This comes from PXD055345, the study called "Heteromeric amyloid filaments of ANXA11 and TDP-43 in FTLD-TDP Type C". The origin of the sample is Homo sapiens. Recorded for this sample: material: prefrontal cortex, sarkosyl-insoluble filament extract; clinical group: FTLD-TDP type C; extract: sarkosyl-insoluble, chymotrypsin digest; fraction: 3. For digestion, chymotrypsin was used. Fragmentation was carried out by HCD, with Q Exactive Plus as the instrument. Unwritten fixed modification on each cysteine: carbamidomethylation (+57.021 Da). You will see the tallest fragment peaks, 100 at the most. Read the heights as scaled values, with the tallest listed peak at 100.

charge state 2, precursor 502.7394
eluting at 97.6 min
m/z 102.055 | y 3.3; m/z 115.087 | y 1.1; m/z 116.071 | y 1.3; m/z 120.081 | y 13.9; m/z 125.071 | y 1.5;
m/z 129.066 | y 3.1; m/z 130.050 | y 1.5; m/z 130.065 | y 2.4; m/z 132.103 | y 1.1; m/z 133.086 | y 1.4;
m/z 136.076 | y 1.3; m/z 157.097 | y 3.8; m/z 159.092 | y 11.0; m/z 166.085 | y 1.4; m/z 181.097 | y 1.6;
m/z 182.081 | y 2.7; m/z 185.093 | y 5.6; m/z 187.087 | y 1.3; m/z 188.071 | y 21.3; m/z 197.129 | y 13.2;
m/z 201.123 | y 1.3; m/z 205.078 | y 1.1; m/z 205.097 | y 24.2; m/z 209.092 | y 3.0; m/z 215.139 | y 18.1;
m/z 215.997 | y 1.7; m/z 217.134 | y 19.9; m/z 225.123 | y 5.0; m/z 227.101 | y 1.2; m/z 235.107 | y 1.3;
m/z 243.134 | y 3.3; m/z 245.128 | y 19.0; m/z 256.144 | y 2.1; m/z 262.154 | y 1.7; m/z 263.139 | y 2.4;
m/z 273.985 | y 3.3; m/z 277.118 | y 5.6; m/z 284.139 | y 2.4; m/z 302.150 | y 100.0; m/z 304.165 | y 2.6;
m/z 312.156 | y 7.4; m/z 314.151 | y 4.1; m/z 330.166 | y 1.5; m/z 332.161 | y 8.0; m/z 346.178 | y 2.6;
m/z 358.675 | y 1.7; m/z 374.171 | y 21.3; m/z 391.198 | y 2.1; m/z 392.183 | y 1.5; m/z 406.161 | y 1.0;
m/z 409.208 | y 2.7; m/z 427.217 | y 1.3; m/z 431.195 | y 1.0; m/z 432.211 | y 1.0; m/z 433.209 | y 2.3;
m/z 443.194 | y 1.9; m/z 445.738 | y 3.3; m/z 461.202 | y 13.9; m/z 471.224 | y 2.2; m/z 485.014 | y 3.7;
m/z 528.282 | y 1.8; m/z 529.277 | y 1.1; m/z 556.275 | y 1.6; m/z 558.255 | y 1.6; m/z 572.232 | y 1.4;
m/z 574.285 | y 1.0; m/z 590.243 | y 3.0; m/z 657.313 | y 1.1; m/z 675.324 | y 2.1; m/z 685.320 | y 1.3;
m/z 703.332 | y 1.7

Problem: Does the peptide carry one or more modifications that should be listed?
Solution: No reportable modification.

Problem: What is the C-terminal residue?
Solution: Tryptophan [W].

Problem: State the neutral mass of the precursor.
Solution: Taking the proton mass 1.00728 off the m/z and then multiplying by 2 gives 1003.464 Da.

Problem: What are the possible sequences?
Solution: EISPFEPW
Estimated confidence: near certain, 99%
Other possibilities: none

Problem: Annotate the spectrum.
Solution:
- a1, 102.055
- immonium F, 120.081
- internal-SP-CO, 157.097
- immonium W, 159.092
- internal-SP, 185.093
- y1-H2O, 187.087
- internal-IS, 201.123
- y1, 205.097
- internal-EP-H2O, 209.092
- a2, 215.139
- internal-PF-CO, 217.134
- b2-H2O, 225.123
- internal-EP, 227.101
- b2, 243.134
- internal-PF, 245.128
- internal-FE, 277.118
- y2-H2O, 284.139
- y2, 302.150
- b3-H2O, 312.156
- internal-SPF-H2O, 314.151
- b3, 330.166
- internal-SPF, 332.161
- internal-PFE, 374.171
- b4-H2O, 409.208
- b4, 427.217
- y3, 431.195
- internal-SPFE, 461.202
- internal-PFEP, 471.224
- b5-H2O, 556.275
- b5, 574.285
- y5-H2O, 657.313
- y5, 675.324
- b6-H2O, 685.320
- b6, 703.332

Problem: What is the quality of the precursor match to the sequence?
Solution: The m/z calculates to 502.7398, so the error is -0.8 ppm.

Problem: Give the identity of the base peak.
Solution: m/z 302.150 is y2: the last 2 residues (PW), charge 1+.

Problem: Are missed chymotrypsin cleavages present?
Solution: 1 found, after F5.

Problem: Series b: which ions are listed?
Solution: b2, b3, b4, b5 and b6.